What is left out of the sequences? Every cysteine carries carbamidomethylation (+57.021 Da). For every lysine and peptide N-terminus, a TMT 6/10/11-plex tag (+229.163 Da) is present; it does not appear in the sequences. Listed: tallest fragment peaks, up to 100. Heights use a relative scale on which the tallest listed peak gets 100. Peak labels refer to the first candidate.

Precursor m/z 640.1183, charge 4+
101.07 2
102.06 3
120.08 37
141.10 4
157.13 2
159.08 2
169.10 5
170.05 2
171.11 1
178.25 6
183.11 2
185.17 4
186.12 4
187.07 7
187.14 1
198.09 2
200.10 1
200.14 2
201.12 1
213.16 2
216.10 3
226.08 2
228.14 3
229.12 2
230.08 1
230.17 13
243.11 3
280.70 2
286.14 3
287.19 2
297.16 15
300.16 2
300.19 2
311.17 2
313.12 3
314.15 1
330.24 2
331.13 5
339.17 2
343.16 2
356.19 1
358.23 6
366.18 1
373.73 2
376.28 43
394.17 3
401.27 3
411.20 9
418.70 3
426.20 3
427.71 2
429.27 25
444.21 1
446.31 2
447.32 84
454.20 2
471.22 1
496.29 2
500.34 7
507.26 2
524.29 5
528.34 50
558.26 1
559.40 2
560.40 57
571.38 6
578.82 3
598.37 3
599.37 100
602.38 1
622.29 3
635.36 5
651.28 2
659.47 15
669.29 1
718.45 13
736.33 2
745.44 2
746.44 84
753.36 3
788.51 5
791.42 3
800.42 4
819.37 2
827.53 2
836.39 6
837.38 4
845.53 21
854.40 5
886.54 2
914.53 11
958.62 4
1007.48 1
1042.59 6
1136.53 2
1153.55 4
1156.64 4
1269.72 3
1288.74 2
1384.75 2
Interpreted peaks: 101.07 -> Q immonium, 102.06 -> E immonium, 120.08 -> F immonium, 141.10 -> int PA-CO, 159.08 -> int GE-CO, 169.10 -> int PA, 171.11 -> int AV, 185.17 -> int VL-CO, 187.07 -> int GE, 198.09 -> int NT-H2O, 200.10 -> int AQ, 200.14 -> int NL-CO, 201.12 -> int LD-CO, 213.16 -> int VL, 216.10 -> int NT, 228.14 -> int NL, 229.12 -> int LD, 230.08 -> int DN, 230.17 -> intact tag, 243.11 -> int QN, 280.70 -> y3++, 286.14 -> int GEV, 287.19 -> b1, 297.16 -> int PAQ, 300.16 -> int LGE, 313.12 -> int DNT-H2O, 314.15 -> int AQN, 330.24 -> y4++, 331.13 -> int DNT, 343.16 -> int NLD, 356.19 -> int QNL, 358.23 -> b2, 376.28 -> y1, 401.27 -> a3, 411.20 -> int PAQN, 429.27 -> b3, 444.21 -> int LDNT, 447.32 -> y2, 471.22 -> int QNLD, 500.34 -> a4, 524.29 -> int PAQNL, 528.34 -> b4, 560.40 -> y3, 571.38 -> a5, 599.37 -> b5, 659.47 -> y4, 718.45 -> a6, 746.44 -> b6, 788.51 -> y5, 827.53 -> y6-H2O, 845.53 -> y6, 886.54 -> a8, 914.53 -> b8, 958.62 -> y7, 1042.59 -> b9, 1156.64 -> b10, 1269.72 -> b11, 1288.74 -> y10, 1384.75 -> b12
Call: GAAVAFPAQNLDNTLGEVLAK (99%)
Mods: only the fixed ones
Formula: C109[13C]8H191N27[15N]2O34
Precursor mass error: +4.8 ppm
Bonds covered: 18 of 20
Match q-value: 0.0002
Neutral mass: 2556.444 Da

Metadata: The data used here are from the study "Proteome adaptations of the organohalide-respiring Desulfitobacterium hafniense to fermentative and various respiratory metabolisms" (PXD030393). This sample is of Desulfitobacterium hafniense DCB-2 origin. Experimental condition: strain: DCB-2; material: cells; extract: OFF-Gel peptide fraction; fraction: 02. Digestion enzyme: trypsin. The spectra come from Orbitrap Fusion Lumos, and fragmentation was by HCD.